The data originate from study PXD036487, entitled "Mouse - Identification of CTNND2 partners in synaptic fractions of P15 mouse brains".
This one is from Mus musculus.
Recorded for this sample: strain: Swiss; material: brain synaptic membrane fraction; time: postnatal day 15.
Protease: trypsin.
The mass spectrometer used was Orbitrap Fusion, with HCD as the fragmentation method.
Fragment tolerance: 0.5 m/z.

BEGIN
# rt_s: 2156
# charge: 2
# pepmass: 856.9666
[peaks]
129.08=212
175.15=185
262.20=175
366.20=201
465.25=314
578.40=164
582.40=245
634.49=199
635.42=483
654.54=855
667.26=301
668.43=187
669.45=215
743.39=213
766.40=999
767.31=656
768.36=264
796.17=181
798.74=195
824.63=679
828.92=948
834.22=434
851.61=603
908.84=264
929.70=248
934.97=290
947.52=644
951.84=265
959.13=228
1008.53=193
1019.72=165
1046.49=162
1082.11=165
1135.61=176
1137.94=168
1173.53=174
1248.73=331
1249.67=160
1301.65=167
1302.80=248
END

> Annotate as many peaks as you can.
y1 = 175.15; b3 = 366.20; b4 = 465.25; b5 = 578.40; y5 = 669.45; y6 = 766.40; b8 = 947.52; y9 = 1135.61; y10 = 1248.73; y10 isotope = 1249.67

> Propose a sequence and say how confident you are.
IHDVIQQLPPPHYR
How sure: very strong, 99%

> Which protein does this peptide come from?
Rho GTPase-activating protein 32 (Arhgap32, Q811P8), residues 482 to 495.

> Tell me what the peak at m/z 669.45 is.
Peak at m/z 669.45, assigned y5: the last 5 residues (PPHYR), charge 1+.